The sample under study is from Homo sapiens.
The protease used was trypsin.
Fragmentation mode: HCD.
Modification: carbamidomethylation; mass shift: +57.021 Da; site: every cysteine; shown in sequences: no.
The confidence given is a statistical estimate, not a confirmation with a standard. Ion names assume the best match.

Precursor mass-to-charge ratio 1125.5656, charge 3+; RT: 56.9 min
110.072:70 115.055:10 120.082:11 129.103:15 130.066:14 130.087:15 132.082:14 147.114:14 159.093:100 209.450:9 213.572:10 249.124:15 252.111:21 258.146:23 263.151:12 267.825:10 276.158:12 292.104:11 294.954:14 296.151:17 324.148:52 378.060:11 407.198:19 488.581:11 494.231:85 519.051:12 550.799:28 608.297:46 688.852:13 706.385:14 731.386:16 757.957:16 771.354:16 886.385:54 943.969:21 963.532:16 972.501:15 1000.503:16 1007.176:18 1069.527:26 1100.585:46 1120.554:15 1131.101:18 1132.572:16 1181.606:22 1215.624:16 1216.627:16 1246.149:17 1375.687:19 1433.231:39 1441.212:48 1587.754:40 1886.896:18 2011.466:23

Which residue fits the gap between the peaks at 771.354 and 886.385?
The interval measures 115.031 and matches aspartate (D), residue mass 115.027.

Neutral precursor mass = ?
(m/z − 1.00728) × 3 = 3373.675 Da.

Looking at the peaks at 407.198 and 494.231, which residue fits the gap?
Observed 87.033, residue mass 87.032, matched to serine (S).

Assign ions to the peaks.
W immonium 159.093
y(4) 494.231
H immonium 110.072
b(7) 886.385
internal WH 324.148
b(23)^2 1441.212
b(5) 608.297
y(9) 1100.585
y(13) 1587.754
y(9)^2 550.799
y(2)-H2O 258.146
internal HN 252.111
y(15)^2 943.969
y(3) 407.198
b(11) 1375.687
y(15) 1886.896
internal WH-CO 296.151
b(6) 771.354
y(10) M+1 1216.627
y(16)^2 1000.503
y(8) 963.532
y(10) 1215.624
y(1)-H2O 129.103
y(1)-NH3 130.087
internal TF 249.124
y(1) 147.114
y(6) 706.385
y(2)-NH3^2 130.066
y(2) 276.158
F immonium 120.082

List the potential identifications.
GIWHNYDKTFLIWINEEDHTRVISMEK, 0.99

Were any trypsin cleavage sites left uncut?
2, on the C-terminal side of K8 and R21.